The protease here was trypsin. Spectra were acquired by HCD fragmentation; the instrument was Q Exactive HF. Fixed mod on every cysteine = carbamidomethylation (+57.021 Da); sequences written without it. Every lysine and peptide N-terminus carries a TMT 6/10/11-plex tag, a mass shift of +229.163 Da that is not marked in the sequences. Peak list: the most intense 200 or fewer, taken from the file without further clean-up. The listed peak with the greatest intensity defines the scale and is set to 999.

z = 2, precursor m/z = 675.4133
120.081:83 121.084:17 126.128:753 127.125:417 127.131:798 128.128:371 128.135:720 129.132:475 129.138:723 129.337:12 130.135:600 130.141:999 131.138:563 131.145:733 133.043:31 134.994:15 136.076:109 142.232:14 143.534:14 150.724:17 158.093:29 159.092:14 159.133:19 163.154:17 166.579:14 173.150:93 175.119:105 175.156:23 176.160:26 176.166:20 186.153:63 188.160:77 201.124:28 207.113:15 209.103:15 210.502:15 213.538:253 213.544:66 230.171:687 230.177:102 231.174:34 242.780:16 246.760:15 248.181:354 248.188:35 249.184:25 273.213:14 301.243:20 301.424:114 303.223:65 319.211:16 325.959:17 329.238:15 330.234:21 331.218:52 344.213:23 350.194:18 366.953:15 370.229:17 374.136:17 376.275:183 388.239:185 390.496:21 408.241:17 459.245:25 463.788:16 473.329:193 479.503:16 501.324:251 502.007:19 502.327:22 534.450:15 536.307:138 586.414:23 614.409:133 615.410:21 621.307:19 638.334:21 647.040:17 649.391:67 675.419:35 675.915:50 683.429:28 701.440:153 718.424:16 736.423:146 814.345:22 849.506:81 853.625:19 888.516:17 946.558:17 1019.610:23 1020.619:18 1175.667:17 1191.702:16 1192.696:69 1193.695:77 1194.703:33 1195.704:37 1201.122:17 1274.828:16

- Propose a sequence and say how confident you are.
  TGIISLCK
Match probability: 0.99

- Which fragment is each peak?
  130.141 = reporter ion, 127.131 = reporter ion, 126.128 = reporter ion, 131.145 = reporter ion, 129.138 = reporter ion, 128.135 = reporter ion, 230.171 = cleaved tag, 130.135 = reporter ion, 131.138 = reporter ion, 129.132 = reporter ion, 127.125 = reporter ion, 128.128 = reporter ion, 501.324 = b3, 473.329 = a3, 388.239 = b2, 376.275 = y1, 701.440 = b5, 736.423 = y4, 536.307 = y2, 614.409 = b4, 849.506 = y5, 649.391 = y3, 303.223 = a1, 331.218 = b1, 675.915 = parent 2+ M+1, 675.419 = parent 2+, 231.174 = cleaved tag M+1, 133.043 = imm. C(cam), 683.429 = b5-H2O, 586.414 = a4, 1019.610 = y7, 502.327 = b3 M+1, 615.410 = b4 M+1, 1020.619 = y7 M+1, 370.229 = b2-H2O

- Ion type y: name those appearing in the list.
  y1, y2, y3, y4, y5 and y7.

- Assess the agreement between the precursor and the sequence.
  The theoretical m/z is 675.4150, which gives an error of -2.5 ppm.